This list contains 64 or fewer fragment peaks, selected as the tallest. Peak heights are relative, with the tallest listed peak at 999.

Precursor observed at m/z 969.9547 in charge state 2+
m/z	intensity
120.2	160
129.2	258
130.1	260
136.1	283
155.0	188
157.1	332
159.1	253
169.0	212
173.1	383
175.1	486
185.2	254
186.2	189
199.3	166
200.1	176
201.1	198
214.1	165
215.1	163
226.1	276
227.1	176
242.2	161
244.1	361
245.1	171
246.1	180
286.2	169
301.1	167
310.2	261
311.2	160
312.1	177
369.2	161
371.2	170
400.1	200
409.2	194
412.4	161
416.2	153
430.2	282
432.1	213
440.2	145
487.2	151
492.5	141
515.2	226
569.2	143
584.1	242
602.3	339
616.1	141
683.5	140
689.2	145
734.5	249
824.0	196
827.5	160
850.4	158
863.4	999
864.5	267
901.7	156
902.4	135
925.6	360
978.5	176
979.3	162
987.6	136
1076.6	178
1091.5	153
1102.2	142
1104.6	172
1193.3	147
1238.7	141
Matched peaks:
F immonium: 120.2
Y immonium: 136.1
y1-H2O: 157.1
W immonium: 159.1
y1: 175.1
b3: 430.2
b4: 487.2
b5-H2O: 584.1
b5: 602.3
b6-H2O: 683.5
y13++: 824.0
y6: 863.4
y6 iso1: 864.5
y7: 978.5
b9: 1076.6
y8: 1091.5
y9: 1238.7
Best match: EYHGDVFIDPYEWLR
Certainty: 99%
Modified residues: none
Molecular formula: C92H123N21O26
Calculated monoisotopic mass: 1937.8948 Da
Bond coverage: 9 of 14
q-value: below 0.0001
Residues whose order the peaks leave open: E1-Y2, P10-L14

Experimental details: The biological material was derived from Mycolicibacterium smegmatis. Sample details: material: whole cells; medium: Middlebrook 7H9; time: mid-exponential phase (OD600 0.8); genotype: nagA deletion mutant. Digestion was done with trypsin. Acquisition was done on Orbitrap Fusion. Expect fragment mass errors of up to 0.5 m/z.